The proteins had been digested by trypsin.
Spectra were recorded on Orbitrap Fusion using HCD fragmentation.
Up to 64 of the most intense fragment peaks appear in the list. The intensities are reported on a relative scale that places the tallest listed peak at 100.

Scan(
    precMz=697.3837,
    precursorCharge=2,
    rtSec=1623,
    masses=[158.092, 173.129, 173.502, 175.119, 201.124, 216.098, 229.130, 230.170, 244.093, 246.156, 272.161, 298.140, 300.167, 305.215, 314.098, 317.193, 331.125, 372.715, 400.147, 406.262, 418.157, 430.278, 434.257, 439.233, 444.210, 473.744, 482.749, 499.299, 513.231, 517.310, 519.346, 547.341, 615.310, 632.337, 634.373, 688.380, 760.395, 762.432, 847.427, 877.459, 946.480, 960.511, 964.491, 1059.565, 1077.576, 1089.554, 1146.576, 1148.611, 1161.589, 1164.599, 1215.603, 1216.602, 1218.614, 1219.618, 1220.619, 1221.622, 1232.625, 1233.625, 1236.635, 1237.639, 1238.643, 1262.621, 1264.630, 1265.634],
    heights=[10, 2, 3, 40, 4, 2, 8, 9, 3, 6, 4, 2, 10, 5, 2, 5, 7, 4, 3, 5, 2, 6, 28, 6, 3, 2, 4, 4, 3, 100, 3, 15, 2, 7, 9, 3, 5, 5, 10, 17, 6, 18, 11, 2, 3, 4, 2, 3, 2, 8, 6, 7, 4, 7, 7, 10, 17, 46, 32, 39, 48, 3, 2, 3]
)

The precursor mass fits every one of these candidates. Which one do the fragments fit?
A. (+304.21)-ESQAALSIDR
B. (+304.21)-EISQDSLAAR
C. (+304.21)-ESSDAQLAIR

(+304.21)-EISQDSLAAR, choice B. Matching the b and y ions to the spectrum gives 3 for A, 17 for B and 3 for C.

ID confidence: 0.99
Fragment matches:
y1-17 158.09
int IS-28 173.13
y1 175.12
int IS 201.12
int SQ 216.10
y2-17 229.13
int QD 244.09
y2 246.16
int SLA 272.16
y3-17 300.17
cleaved tag 305.22
y3 317.19
int SQD 331.13
a1 406.26
int SQDS 418.16
y4 430.28
b1 434.26
int ISQD 444.21
y5-18 499.30
y5 517.31
a2 519.35
b2 547.34
y6-17 615.31
y6 632.34
b3 634.37
prec-18(2+) 688.38
y7 760.40
b4 762.43
y8 847.43
b5 877.46
b6-18 946.48
y9 960.51
b6 964.49
b7-18 1059.57
b7 1077.58
b8 1148.61